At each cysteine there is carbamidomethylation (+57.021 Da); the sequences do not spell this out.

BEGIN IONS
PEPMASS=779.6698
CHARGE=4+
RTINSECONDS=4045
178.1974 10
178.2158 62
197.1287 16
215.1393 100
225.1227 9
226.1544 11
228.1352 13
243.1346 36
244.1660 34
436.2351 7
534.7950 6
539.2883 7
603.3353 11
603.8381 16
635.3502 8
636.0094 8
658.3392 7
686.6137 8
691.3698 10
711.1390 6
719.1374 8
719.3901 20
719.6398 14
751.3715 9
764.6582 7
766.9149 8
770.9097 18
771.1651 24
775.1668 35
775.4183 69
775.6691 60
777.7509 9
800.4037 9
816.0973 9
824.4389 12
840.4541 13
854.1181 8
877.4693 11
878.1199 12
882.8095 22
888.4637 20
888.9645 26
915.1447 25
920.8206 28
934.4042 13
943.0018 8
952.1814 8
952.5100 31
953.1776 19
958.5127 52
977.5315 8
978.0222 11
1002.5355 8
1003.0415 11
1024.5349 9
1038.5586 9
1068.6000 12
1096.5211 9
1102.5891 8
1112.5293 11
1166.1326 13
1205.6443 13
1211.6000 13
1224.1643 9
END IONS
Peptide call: EILNSLDKEAVKEDNLVHWERPQKPK
Confidence: very likely, 90%
Not ruled out: none found
Formula: C138H223N39O43
Precursor error: +1.2 ppm
Matched intensity: 62%
Protein match: PZP alpha-2-macroglobulin like (LOC100430319, A0A1D5QF45)
Residues: 1172-1197
Observed mass: 3114.650 Da
Stretches of unproven order: E1-I2, S5-L6, K8-V11, E13-V17, W19-K24, P25-K26
Annotation: a2 (215.1393), b2-H2O (225.1227), y2-H2O (226.1544), int LN (228.1352), b2 (243.1346), y2 (244.1660), y8(2+) (534.7950), b5-H2O (539.2883), y9(2+) (603.3353), y9(2+)+i (603.8381), y15(3+) (635.3502), y24(4+) (719.1374), y24(4+)+i (719.3901), y24(4+)+2i (719.6398), precursor-H2O(4+) (775.1668), precursor-NH3(4+) (775.4183), precursor-NH3(4+)+i (775.6691), y19(3+) (777.7509), y20(3+) (816.0973), y22(3+) (882.8095), y14(2+) (888.4637), y14(2+)+i (888.9645), y23(3+) (920.8206), y15(2+) (952.5100), y24(3+) (958.5127), b18(2+) (1024.5349), y8 (1068.6000), y19(2+) (1166.1326), y9 (1205.6443)

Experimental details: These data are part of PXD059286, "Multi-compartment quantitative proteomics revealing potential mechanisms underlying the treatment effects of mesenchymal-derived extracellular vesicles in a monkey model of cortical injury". Source species: Macaca mulatta. Sample conditions: material: depleted plasma; health: cortical injury of primary motor cortex; time: 14 days after injury (before second infusion). Peptides were produced with trypsin as the protease. Setup: Orbitrap Fusion Lumos, HCD.